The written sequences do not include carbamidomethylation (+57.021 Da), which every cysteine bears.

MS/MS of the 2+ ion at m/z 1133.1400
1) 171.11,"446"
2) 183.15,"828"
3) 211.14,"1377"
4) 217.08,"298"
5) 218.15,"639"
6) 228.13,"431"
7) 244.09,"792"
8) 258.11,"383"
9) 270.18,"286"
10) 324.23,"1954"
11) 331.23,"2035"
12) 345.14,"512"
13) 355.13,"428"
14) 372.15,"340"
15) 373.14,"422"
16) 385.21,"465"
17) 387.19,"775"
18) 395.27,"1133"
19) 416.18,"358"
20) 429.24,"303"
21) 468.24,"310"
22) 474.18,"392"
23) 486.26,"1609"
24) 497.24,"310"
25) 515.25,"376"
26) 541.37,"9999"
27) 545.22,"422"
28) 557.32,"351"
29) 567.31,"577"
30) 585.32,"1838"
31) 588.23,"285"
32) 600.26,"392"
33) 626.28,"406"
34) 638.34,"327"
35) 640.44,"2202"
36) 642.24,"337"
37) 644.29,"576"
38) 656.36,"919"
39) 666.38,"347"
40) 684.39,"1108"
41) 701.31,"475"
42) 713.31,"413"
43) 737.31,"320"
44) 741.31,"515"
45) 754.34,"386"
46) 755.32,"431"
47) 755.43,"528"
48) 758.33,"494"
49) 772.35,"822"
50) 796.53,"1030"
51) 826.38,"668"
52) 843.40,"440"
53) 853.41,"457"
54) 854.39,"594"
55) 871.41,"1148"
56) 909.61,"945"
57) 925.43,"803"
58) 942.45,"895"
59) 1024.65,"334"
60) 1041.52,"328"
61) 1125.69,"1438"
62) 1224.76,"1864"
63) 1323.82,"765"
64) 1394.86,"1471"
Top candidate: VATDQENLAVVTDLGVVPILAK
Reliability: confident
Modifications: none
Elemental formula: C101H173N25O33
Monoisotopic mass: 2264.2628 Da
Precursor mass error: +1.2 ppm
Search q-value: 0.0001
Residues the ladder does not order: V1-A2, T3-D4, G15-V16, P18-I19, A21-K22
Peak identities:
y2+ 218.15
y3+ 331.23
y5+ 541.37
y6+ 640.44
y8+ 796.53
y9+ 909.61
y10+ 1024.65
y11+ 1125.69
y12+ 1224.76
y13+ 1323.82
y14+ 1394.86
b2+ 171.11
b4+ 387.19
b5+ 515.25
b6+ 644.29
b7+ 758.33
b8+ 871.41
b9+ 942.45
b10+ 1041.52
b5-H2O+ 497.24
b6-H2O+ 626.28
b7-NH3+ 741.31
b8-H2O+ 853.41
b8-NH3+ 854.39
b9-NH3+ 925.43
int. PI-CO 183.15
int. PI 211.14
int. TD 217.08
int. NL 228.13
int. DQ 244.09
int. QE 258.11
int. AVV 270.18
int. PIL 324.23
int. TDQ 345.14
int. DQE-H2O 355.13
int. QEN 372.15
int. DQE 373.14
int. DLGV 385.21
int. PILA 395.27
int. ATDQ 416.18
int. VTDL 429.24
int. TDQE 474.18

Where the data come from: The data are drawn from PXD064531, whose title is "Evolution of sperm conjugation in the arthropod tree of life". Sample details: organism: Cuerna striata; material: spermatostyles (pooled from several males); extract: SDS-PAGE gel slice, in-gel tryptic digest; fraction: gel slice 3. Digestion enzyme: trypsin. Instrument | Orbitrap Fusion Lumos.